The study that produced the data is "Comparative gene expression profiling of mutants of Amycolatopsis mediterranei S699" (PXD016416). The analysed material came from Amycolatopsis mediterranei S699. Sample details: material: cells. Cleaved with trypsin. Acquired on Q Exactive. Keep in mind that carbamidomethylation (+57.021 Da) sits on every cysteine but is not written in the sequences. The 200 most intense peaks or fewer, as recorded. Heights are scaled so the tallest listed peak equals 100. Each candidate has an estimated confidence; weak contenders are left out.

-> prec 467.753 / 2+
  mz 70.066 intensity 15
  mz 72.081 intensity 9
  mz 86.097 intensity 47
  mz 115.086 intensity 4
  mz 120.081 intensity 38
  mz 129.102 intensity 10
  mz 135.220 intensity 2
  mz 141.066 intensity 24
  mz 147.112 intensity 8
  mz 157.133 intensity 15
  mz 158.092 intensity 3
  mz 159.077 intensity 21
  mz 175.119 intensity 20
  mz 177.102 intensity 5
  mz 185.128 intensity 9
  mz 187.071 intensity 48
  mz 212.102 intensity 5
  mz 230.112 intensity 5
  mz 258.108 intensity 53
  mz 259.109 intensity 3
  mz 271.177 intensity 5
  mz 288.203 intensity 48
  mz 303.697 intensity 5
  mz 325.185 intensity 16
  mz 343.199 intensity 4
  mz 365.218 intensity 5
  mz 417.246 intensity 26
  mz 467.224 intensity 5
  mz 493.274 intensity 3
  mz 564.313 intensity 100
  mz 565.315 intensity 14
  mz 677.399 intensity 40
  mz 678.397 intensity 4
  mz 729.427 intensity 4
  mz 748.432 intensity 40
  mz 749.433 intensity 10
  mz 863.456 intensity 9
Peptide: ADALFEIR
P(correct): 99%
Protein match: FO synthase (fbiC, A0A9R0P3F5)
Organism: Amycolatopsis mediterranei
Neutral mass: 933.491 Da
Residues the ladder does not order: none
Interpreted peaks: L/I immonium (86.097) | F immonium (120.081) | int(AL-CO) (157.133) | y1-NH3+ (158.092) | a2+ (159.077) | y1+ (175.119) | int(AL) (185.128) | b2+ (187.071) | a3+ (230.112) | b3+ (258.108) | b3+ isotope (259.109) | y2-NH3+ (271.177) | y2+ (288.203) | y3+ (417.246) | y4+ (564.313) | y4+ isotope (565.315) | y5+ (677.399) | y5+ isotope (678.397) | y6+ (748.432) | y6+ isotope (749.433) | y7+ (863.456)